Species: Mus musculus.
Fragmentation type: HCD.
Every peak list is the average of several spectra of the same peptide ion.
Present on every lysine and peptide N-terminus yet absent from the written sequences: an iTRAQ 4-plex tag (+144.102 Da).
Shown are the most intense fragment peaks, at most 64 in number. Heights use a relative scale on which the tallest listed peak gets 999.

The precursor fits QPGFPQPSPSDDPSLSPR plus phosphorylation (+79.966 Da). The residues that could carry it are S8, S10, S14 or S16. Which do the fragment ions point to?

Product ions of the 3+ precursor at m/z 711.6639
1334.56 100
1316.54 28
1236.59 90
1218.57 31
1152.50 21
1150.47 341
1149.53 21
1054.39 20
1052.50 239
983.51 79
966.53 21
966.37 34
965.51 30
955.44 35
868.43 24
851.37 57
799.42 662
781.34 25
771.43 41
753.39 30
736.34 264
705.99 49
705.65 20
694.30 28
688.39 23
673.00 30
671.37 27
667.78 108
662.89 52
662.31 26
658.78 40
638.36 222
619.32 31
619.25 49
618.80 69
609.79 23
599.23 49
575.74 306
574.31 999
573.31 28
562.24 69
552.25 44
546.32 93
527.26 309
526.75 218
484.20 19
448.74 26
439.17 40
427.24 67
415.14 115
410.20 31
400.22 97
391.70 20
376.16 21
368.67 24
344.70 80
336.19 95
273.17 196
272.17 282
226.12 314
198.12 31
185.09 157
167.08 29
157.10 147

The modification is placed on S16, which gives QPGFPQPSPSDDPSLS[+79.9663]PR. Modification at S16 explains y3 at 439.17 and y4 at 552.25; modification at S14 does not. The fragment evidence, y4 at 552.25, y6 at 736.34 and y7 at 851.37, agrees with S16 but not with S10. Modification at S16 explains y10^2 at 575.74, y6 at 736.34 and y10 at 1150.47; modification at S8 does not.

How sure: 99%
Annotated peaks: 157.10 internal-PS-CO, 167.08 internal-PS-H2O, 185.09 internal-PS, 198.12 internal-PQ-CO, 226.12 internal-PQ, 272.17 y2, 273.17 b1, 368.67 y6^2, 410.20 internal-PQPS, 415.14 internal-PSDD, 427.24 b3, 439.17 y3, 484.20 internal-PSPSD, 526.75 y10-H3PO4^2, 527.26 internal-PGFPQ, 546.32 a4, 552.25 y4, 574.31 b4, 575.74 y10^2, 599.23 internal-PSPSDD, 618.80 y12-H3PO4^2, 638.36 y6-H3PO4, 658.78 y12-H2O^2, 667.78 y12^2, 671.37 b5, 705.99 precursor-NH3^3, 736.34 y6, 753.39 y7-H3PO4, 771.43 a6, 799.42 b6, 851.37 y7, 983.51 b8, 1052.50 y10-H3PO4, 1150.47 y10, 1236.59 y12-H3PO4, 1334.56 y12